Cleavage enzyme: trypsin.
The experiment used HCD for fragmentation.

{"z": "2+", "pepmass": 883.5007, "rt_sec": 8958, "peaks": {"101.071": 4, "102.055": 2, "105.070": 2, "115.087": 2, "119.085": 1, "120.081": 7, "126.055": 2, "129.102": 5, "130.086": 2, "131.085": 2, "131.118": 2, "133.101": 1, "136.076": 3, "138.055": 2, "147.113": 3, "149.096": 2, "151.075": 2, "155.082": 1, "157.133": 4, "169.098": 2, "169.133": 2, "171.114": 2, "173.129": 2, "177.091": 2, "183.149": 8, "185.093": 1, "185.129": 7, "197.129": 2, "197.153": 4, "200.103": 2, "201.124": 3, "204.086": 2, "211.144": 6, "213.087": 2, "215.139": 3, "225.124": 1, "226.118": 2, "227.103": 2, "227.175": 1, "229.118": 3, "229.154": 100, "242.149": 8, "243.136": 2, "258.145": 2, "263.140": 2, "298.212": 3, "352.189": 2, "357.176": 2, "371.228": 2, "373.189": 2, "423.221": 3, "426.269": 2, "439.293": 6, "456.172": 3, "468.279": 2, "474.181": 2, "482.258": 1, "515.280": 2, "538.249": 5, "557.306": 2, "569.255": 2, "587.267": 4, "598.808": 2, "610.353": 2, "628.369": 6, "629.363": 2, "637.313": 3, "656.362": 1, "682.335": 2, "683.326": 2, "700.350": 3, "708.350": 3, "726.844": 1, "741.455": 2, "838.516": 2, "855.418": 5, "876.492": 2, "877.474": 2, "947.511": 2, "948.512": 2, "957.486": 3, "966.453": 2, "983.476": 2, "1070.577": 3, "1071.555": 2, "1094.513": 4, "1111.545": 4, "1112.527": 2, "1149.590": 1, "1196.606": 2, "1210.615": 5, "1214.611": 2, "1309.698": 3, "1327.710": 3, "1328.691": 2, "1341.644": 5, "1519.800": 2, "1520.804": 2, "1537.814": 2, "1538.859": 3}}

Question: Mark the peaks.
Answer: 229.154 y2 | 439.293 y4 | 211.144 y2-H2O | 587.267 b5 | 700.350 b6 | 201.124 SL internal | 215.139 EL-CO internal | 1327.710 b12 | 1070.577 b9 | 957.486 b8 | 456.172 b4-H2O | 1309.698 b12-H2O | 357.176 NEL internal | 569.255 b5-H2O | 474.181 b4 | 682.335 b6-H2O | 1196.606 b11-H2O | 598.808 b11-H2O^2 | 102.055 a1 | 213.087 b2-H2O | 1520.804 b14-NH3 | 258.145 KE internal | 243.136 EL internal | 171.114 LG internal | 173.129 SL-CO internal | 371.228 LKE internal | 683.326 b6-NH3 | 225.124 EL-H2O internal | 227.175 LL internal

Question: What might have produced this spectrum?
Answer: ETNELLKELGSLPLPL
P(correct): 99%
Next best: none found

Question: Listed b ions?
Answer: b4, b5, b6, b8, b9 and b12.